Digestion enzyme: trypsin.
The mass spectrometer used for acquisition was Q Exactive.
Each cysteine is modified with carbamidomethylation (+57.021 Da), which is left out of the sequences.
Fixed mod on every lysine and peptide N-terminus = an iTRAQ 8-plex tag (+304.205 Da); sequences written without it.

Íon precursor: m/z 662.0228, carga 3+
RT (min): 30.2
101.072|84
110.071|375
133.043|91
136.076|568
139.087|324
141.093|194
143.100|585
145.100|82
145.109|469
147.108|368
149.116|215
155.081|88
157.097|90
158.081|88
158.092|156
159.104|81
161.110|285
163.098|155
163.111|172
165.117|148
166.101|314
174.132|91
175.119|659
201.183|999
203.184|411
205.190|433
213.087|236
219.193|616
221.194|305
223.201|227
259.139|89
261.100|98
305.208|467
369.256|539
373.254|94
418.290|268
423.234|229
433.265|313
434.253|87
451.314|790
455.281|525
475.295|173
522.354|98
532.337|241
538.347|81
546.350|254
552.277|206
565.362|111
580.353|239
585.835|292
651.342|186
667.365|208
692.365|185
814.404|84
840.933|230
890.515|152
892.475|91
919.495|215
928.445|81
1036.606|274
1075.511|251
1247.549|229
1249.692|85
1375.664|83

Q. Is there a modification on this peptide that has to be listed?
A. Reportable modification: yes; deamidation on N3.

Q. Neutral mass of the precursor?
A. 1983.047 Da, i.e. (m/z − 1.00728) × 3.

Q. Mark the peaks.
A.
immonium Y	136.076
y1-NH3+	158.092
y1+	175.119
y2-NH3+	259.139
whole tag	305.208
b1++	369.256
y3+	423.234
b3++	455.281
y4+	552.277
b5++	585.835
y5+	651.342
b6++	667.365
y6+	814.404
y7+	928.445
y8+	1075.511
y10+	1247.549

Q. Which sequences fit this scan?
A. KGN[+0.9840]FNYVEFTR
Posterior probability: 0.90